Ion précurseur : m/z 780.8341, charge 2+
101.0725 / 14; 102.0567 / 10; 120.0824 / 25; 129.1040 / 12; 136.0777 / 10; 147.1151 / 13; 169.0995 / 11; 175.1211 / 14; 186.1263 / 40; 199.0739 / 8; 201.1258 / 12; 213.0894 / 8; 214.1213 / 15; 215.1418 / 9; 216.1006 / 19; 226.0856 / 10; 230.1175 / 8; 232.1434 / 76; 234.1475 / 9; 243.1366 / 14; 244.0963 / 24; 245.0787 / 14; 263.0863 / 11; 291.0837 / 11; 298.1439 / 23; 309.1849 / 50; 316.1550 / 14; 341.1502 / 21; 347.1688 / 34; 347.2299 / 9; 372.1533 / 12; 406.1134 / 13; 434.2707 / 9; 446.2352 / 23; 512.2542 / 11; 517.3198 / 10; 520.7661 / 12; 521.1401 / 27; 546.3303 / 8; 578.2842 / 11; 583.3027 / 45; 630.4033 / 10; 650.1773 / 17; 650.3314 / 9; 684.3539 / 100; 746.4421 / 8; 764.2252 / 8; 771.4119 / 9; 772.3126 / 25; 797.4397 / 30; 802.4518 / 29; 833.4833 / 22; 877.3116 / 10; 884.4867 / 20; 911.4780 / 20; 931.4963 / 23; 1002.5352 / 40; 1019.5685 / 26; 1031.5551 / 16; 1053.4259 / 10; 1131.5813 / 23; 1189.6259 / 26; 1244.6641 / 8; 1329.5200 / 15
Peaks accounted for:
m/z 684.3539: y6
m/z 232.1434: y2
m/z 583.3027: y5
m/z 347.1688: y3
m/z 797.4397: y7
m/z 521.1401: b4
m/z 120.0824: imm F
m/z 772.3126: p-NH3 2+
m/z 244.0963: int EN
m/z 446.2352: y4
m/z 911.4780: y8
m/z 216.1006: int EN-CO
m/z 650.1773: b5
m/z 1329.5200: b11
m/z 175.1211: y1
m/z 245.0787: int DE
m/z 406.1134: b3
m/z 520.7661: y9 2+
m/z 578.2842: y10 2+
m/z 512.2542: y9-NH3 2+
m/z 263.0863: a2
m/z 291.0837: b2
m/z 877.3116: b7
m/z 102.0567: imm E
m/z 226.0856: int EN-H2O
m/z 215.1418: int IT
m/z 764.2252: b6
Candidates:
1) C[Pyro-carbamidomethyl]FDDENITHVDGR (75%)
2) something unlisted (25%)

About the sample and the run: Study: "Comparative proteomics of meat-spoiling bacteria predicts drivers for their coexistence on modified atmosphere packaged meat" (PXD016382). Sample conditions: material: bacterial cells; medium: meat simulation medium; time: exponential growth phase. Peptides were generated by digestion with trypsin. Tandem mass spectra were obtained on Q Exactive HF-X by means of HCD fragmentation.